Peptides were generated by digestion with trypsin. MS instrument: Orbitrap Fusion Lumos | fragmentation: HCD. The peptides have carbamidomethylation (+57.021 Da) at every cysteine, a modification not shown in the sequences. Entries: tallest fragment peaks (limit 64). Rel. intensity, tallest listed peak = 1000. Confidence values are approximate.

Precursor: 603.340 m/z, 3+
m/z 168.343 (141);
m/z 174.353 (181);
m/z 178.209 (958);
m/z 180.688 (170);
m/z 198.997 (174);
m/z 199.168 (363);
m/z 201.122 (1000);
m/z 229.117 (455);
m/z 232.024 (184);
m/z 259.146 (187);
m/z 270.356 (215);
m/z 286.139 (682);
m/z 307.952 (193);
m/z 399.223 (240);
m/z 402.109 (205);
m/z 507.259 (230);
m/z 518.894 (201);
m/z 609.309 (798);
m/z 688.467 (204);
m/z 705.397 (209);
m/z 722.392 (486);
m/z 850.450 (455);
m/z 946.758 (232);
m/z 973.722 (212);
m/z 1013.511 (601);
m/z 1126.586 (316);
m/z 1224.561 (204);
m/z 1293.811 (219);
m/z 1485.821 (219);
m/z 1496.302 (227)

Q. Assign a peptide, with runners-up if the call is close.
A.
#1 DLGILGLLYQLPEHAR [very high]

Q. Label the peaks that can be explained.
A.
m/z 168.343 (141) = ?;
m/z 174.353 (181) = ?;
m/z 178.209 (958) = ?;
m/z 180.688 (170) = ?;
m/z 198.997 (174) = ?;
m/z 199.168 (363) = ?;
m/z 201.122 (1000) = a2;
m/z 229.117 (455) = b2;
m/z 232.024 (184) = ?;
m/z 259.146 (187) = ?;
m/z 270.356 (215) = ?;
m/z 286.139 (682) = b3;
m/z 307.952 (193) = ?;
m/z 399.223 (240) = b4;
m/z 402.109 (205) = ?;
m/z 507.259 (230) = y8^2;
m/z 518.894 (201) = ?;
m/z 609.309 (798) = y5;
m/z 688.467 (204) = ?;
m/z 705.397 (209) = y12^2;
m/z 722.392 (486) = y6;
m/z 850.450 (455) = y7;
m/z 946.758 (232) = ?;
m/z 973.722 (212) = ?;
m/z 1013.511 (601) = y8;
m/z 1126.586 (316) = y9;
m/z 1224.561 (204) = ?;
m/z 1293.811 (219) = ?;
m/z 1485.821 (219) = ?;
m/z 1496.302 (227) = ?

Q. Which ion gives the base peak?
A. The identity of the m/z 201.122 peak is a2: the first 2 residues (DL), charge 1+, minus CO.

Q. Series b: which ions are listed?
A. b2, b3 and b4.

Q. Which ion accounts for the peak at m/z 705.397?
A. m/z 705.397 is identified as y12^2, representing the last 12 residues (LGLLYQLPEHAR), charge 2+.